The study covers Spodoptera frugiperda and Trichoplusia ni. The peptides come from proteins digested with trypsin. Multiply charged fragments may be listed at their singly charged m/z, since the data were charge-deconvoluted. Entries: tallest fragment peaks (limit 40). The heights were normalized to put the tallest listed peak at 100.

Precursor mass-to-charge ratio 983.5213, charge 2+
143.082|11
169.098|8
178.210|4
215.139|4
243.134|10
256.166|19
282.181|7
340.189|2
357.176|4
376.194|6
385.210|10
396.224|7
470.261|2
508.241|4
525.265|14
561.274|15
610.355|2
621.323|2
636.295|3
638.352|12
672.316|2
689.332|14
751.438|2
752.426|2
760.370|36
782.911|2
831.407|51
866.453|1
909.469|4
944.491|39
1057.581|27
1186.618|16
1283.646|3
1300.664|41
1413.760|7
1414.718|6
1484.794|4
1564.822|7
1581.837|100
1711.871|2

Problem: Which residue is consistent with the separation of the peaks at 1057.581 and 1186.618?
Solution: Gap of 129.037 observed, consistent with residue mass 129.043 for glutamate (E).

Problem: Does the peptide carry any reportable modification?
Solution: Yes, namely carbamylation on the N-terminus.

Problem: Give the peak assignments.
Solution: {"b1": 143.082, "PA internal": 169.098, "LE-CO internal": 215.139, "LE internal": 243.134, "b2": 256.166, "PAL internal": 282.181, "LEP internal": 340.189, "LNE internal": 357.176, "y4": 376.194, "b3": 385.210, "PALN internal": 396.224, "LNEL internal": 470.261, "PALNE internal": 525.265, "y6": 561.274, "PALNEL internal": 638.352, "y7": 689.332, "y8": 760.370, "y16-NH3++": 782.911, "y9": 831.407, "b8": 909.469, "y10": 944.491, "y11": 1057.581, "y12": 1186.618, "y13-NH3": 1283.646, "y13": 1300.664, "y15": 1484.794, "y16-NH3": 1564.822, "y16": 1581.837}

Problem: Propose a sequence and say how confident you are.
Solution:
#1 [+43.0058]-VLEPALNELLAAQGQGSGR (confidence 0.85)
#2 anything else (confidence 0.15)